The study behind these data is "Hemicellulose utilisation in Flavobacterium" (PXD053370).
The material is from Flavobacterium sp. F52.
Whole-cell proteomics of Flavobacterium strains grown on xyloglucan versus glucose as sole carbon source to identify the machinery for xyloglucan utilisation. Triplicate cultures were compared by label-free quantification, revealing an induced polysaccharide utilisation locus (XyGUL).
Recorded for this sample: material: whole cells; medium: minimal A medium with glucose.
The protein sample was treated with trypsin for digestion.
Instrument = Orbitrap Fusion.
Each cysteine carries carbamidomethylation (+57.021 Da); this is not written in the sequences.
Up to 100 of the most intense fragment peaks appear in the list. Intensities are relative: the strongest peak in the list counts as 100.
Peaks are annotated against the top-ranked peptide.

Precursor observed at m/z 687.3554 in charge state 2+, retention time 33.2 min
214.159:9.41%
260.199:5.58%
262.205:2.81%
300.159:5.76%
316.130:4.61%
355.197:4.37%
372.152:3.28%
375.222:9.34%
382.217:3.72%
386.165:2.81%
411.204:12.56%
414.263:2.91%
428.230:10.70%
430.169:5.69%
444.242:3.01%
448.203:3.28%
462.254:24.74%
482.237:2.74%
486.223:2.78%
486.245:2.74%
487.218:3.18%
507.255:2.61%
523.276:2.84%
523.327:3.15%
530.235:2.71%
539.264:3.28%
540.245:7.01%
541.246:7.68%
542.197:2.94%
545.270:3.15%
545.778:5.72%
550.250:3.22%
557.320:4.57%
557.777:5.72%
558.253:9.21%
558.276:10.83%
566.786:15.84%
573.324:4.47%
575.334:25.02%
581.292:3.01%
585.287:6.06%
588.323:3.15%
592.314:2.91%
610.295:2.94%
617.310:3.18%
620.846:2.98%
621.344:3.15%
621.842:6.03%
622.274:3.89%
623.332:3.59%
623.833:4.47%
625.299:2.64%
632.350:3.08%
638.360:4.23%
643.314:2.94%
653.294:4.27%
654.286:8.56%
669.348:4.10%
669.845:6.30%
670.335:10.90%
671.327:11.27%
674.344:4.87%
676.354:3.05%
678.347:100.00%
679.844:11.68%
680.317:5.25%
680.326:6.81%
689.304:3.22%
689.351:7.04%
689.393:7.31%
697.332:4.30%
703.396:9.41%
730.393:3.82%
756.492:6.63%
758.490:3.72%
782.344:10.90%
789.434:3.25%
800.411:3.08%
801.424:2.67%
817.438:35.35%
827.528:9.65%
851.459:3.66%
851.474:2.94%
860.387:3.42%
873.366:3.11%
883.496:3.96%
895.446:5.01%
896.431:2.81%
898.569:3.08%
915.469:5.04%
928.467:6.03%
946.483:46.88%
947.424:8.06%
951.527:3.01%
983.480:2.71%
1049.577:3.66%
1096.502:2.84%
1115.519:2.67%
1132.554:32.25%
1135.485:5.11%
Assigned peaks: 260.199 = y2, 375.222 = y3, 462.254 = y4, 575.334 = y5, 703.396 = y6, 817.438 = y7, 946.483 = y8, 1132.554 = y9, 566.786 = y9^2, 623.332 = y10^2, 428.230 = b3, 671.327 = b5, 444.242 = y4-H2O, 557.320 = y5-H2O, 800.411 = y7-NH3, 928.467 = y8-H2O, 1115.519 = y9-NH3, 557.777 = y9-H2O^2, 558.276 = y9-NH3^2, 411.204 = b3-NH3, 539.264 = b4-H2O, 540.245 = b4-NH3, 653.294 = b5-H2O, 654.286 = b5-NH3, 782.344 = b6-NH3, 895.446 = b7-NH3, 1096.502 = b9-H2O, 643.314 = a5, 678.347 = p-H2O^2, 316.130 = int(WE), 372.152 = int(ENQ), 430.169 = int(WEN), 623.833 = y10^2 iso1
Leading candidate: QLWENQISDLK
Confidence: 0.99
Could also be: nothing close
Chemical formula: C61H96N16O20 | Calculated monoisotopic mass: 1372.6987 Da | Precursor error: -1.8 ppm | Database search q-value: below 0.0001 | Measured neutral mass: 1372.696 Da | Residues whose order the peaks leave open: L10-K11